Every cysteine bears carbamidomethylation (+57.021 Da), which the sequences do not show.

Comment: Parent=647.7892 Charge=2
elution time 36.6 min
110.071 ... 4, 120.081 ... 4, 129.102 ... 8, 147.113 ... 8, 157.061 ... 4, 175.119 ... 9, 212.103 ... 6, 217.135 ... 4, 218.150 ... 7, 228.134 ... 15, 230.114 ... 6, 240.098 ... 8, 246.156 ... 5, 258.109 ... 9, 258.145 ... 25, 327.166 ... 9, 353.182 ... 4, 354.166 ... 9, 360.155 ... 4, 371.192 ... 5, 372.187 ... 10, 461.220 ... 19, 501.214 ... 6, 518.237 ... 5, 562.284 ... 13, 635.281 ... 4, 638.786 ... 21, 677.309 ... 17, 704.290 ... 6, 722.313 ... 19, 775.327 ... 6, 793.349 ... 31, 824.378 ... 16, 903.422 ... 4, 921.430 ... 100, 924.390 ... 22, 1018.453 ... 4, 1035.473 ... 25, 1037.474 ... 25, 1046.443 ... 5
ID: QELMASMEEAR
P(correct): 0.99
Also possible: none
Theoretical neutral mass: 1293.5693 Da
Precursor error: -4.2 ppm
Share of listed intensity explained: 35%
Cleavages seen: 7 of 10
Species: Mus musculus
Neutral mass: 1293.564 Da
Order taken from the database: Q1-E2, M7-E9
Assigned peaks: 175.119 = y1, 246.156 = y2, 635.281 = y5, 722.313 = y6, 793.349 = y7, 924.390 = y8, 1037.474 = y9, 258.109 = b2, 371.192 = b3, 240.098 = b2-H2O, 353.182 = b3-H2O, 354.166 = b3-NH3, 230.114 = a2, 638.786 = precursor-H2O²⁺

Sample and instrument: Organisms in this study: Homo sapiens and Mus musculus. Conditions of this sample: strain: C57BL/6; material: cerebellum; genotype: wild type; extract: whole tissue lysate (8 M urea); method: Orbitrap Exploris 480. Proteins were proteolysed with trypsin. Precursors were fragmented using HCD.